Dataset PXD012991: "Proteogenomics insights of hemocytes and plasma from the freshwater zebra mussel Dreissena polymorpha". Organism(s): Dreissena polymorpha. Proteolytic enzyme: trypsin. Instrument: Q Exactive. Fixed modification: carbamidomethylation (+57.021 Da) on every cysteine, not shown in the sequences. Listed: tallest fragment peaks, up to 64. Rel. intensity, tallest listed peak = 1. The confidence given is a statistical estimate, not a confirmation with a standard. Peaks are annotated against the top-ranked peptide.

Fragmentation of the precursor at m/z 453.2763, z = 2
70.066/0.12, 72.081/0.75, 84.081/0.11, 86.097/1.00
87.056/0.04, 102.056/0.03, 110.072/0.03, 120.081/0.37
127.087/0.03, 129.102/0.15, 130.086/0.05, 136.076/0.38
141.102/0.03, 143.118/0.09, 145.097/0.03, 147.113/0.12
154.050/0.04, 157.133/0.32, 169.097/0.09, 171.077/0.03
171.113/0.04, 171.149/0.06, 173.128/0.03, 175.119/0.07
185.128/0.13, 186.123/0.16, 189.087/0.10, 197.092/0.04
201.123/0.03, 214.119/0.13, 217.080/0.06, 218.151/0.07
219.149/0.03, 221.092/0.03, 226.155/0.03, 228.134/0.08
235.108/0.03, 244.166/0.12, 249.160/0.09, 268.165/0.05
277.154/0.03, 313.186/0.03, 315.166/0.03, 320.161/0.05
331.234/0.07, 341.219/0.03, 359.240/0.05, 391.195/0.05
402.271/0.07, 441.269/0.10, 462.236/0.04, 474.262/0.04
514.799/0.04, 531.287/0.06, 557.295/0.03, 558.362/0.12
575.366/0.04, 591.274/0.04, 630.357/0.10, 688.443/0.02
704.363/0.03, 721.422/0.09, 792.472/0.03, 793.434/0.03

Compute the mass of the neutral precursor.
A neutral mass of 904.538 Da follows from (m/z − 1.00728) × 2.

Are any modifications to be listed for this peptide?
Negative.

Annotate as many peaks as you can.
y1+	147.113
y2+	218.151
y3+	331.234
y4+	402.271
y6+	558.362
y7+	721.422
b2+	185.128
y1-H2O+	129.102
y1-NH3+	130.086
y2-NH3+	201.123
a2+	157.133
internal-VA-CO	143.118
internal-VA	171.113
internal-YG	221.092
internal-GVA	228.134
internal-AY	235.108
internal-YGV	320.161
internal-GVAL	341.219
internal-AYGV	391.195
immonium V	72.081
immonium K-NH3	84.081
immonium L/I	86.097
immonium Y	136.076

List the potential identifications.
LAYGVALAK, probability 99%

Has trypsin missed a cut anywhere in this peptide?
The peptide contains none.